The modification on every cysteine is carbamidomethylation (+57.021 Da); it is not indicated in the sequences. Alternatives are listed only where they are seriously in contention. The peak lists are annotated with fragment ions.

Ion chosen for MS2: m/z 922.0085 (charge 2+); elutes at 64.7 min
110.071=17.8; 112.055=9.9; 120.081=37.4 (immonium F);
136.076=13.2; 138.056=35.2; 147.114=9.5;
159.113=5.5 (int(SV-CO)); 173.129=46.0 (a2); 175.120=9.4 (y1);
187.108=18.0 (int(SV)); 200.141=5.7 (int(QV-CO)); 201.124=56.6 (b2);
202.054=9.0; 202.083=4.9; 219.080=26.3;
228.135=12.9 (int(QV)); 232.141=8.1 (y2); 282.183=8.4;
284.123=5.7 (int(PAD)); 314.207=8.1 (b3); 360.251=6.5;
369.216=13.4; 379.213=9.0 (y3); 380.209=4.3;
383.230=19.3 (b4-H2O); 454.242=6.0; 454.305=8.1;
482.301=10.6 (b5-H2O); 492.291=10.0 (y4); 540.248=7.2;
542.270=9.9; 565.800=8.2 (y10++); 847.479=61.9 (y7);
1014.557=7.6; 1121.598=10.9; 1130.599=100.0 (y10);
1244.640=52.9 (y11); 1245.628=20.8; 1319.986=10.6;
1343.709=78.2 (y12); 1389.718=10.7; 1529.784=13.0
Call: SLLSVVNPADQQVLFGR
Estimated confidence: 0.99
Alternative assignments: -
Modified residues: none | Elemental formula: C82H135N23O25 | Monoisotopic mass: 1841.9999 Da | Explained intensity: 68% | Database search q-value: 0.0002 | Residues whose order the peaks leave open: S1-L2, S4-V5, P8-D10, Q11-V13

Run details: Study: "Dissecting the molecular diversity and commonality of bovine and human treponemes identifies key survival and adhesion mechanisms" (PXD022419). Sample details: organism: Treponema pedis; material: cell pellet. Protease: trypsin. Which instrument? Q Exactive.